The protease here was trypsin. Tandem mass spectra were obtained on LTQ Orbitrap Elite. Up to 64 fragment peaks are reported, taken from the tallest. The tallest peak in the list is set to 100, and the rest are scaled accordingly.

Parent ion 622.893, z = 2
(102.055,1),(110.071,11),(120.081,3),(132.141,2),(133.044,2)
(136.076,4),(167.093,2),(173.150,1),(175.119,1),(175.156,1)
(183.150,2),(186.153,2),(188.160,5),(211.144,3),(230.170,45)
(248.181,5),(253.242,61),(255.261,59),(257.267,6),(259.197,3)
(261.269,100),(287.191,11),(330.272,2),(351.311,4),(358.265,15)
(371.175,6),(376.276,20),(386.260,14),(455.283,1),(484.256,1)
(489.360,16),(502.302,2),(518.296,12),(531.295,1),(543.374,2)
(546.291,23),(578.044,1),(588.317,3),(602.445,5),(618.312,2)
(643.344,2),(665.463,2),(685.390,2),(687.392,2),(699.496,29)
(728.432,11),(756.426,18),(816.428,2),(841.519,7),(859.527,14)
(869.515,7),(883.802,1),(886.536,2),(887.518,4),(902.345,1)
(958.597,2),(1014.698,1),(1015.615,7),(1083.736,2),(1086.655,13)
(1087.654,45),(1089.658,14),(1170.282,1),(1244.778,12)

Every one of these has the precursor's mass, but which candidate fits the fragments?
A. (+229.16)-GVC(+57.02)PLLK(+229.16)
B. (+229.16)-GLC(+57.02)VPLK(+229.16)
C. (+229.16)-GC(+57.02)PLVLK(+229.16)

Pick A, (+229.16)-GVC(+57.02)PLLK(+229.16).

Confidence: 0.99
Peak annotations: 376.276: y1, 489.360: y2, 602.445: y3, 699.496: y4, 859.527: y5, 958.597: y6, 287.191: b1, 386.260: b2, 546.291: b3, 643.344: b4, 756.426: b5, 869.515: b6, 259.197: a1, 358.265: a2, 518.296: a3, 728.432: a5, 841.519: a6, 1244.778: parent, 371.175: C(+57.02)PL internal, 484.256: C(+57.02)PLL internal, 133.044: immonium C(cam), 230.170: whole tag